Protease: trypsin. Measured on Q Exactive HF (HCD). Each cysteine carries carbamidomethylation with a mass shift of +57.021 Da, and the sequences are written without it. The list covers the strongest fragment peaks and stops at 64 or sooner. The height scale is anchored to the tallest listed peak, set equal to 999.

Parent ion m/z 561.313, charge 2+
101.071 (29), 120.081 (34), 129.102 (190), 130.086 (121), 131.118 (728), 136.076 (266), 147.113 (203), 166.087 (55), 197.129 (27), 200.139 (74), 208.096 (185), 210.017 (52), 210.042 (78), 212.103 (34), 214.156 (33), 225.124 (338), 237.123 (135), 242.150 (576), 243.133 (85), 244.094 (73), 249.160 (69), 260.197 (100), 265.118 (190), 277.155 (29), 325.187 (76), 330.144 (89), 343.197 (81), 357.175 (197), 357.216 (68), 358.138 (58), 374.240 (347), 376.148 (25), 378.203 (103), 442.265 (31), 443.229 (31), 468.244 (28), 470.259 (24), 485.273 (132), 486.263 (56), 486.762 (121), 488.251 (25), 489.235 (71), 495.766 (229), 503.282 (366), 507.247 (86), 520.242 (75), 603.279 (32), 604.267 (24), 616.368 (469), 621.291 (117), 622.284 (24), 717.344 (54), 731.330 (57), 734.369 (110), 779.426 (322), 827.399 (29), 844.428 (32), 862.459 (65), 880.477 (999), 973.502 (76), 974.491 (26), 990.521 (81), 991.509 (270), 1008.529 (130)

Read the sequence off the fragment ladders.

The precursor is at m/z 561.313, its charge is 2+, and its neutral mass is 1120.611 Da.

y ladder (C-terminus first), start = water + proton (19.018):
y1 147.113: +128.095 = K
y2 260.197: +113.084 = L/I
y3 374.240: +114.043 = N
y4 503.282: +129.042 = E
y5 616.368: +113.086 = L/I
y6 779.426: +163.058 = Y
y7 880.477: +101.051 = T
y8 1008.529: +128.052 = Q
Mass difference, last y ion to MH+: 113.09 = L/I

b ladder (N-terminus first), start = proton (1.007):
b2 242.150: +241.143 = tentatively L/I + Q, order unknown
b3 343.197: +101.047 = T

The peptide that matches is IQTYLENIK, with a calculated mass of 1120.613 Da. The ladders do not distinguish L from I.

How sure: very high
Interpreted peaks: imm(Q) 101.07, y1-H2O 129.10, y1-NH3 130.09, imm(Y) 136.08, y1 147.11, a2 214.16, b2-NH3 225.12, int. TY-CO 237.12, b2 242.15, int. LE 243.13, int. EN 244.09, int. YL-CO 249.16, y2 260.20, int. TY 265.12, int. YL 277.16, b3-H2O 325.19, b3 343.20, int. LEN 357.18, y3-NH3 357.22, y3 374.24, int. TYL 378.20, int. LENI 470.26, y4-H2O 485.27, b4-H2O 488.25, b4-NH3 489.24, y8-H2O++ 495.77, y4 503.28, int. TYLE 507.25, int. YLEN 520.24, y5 616.37, y6 779.43, y7-H2O 862.46, y7 880.48, y8-H2O 990.52, y8-NH3 991.51, y8 1008.53